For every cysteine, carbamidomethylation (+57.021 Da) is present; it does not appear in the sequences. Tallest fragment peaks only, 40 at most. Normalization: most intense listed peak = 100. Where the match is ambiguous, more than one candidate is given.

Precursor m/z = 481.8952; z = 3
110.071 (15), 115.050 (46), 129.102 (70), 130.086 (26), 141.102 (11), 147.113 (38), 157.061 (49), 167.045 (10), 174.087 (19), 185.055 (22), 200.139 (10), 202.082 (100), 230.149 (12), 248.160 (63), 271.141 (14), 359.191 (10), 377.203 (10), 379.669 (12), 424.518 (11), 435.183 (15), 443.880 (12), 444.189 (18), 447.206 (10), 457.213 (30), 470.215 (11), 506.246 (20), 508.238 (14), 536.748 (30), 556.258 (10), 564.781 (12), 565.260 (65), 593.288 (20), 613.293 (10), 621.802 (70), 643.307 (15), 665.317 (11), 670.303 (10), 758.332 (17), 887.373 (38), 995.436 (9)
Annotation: 147.113 -> y1 +K | 248.160 -> y2 +T | 377.203 -> y3 +E | 506.246 -> y4 +E | 643.307 -> y5 +H | 758.332 -> y6 +D | 379.669 -> y6++ | 887.373 -> y7 +E | 444.189 -> y7++ | 565.260 -> y8++ +K[GG] | 621.802 -> y9++ +L | 202.082 -> b2 +SN | 129.102 -> y1-H2O | 130.086 -> y1-NH3 | 230.149 -> y2-H2O | 359.191 -> y3-H2O | 435.183 -> y7-H2O++ | 556.258 -> y8-H2O++ | 613.293 -> y9-NH3++ | 185.055 -> b2-NH3 | 174.087 -> a2 | 110.071 -> immonium H
Suggested sequence: SNLK[GG]EDHEETK
ID confidence: 0.99
PTMs: a diglycine remnant of ubiquitin on K4; Calculated mass: 1442.6638 Da; Error: +0.0 ppm; Backbone bonds with an ion: 9 of 10; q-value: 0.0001; Source protein: Sodium-dependent phosphate transporter 1 (Slc20a1, Q61609); Location: 280-290

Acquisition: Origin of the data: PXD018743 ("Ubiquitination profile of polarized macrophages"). The sample material stems from Mus musculus. Recorded for this sample: material: macrophages; treatment: interleukin-4; extract: K-ε-GG ubiquitin remnant peptide enrichment. The digestion used trypsin. Spectra were acquired by HCD fragmentation; the instrument was Q Exactive.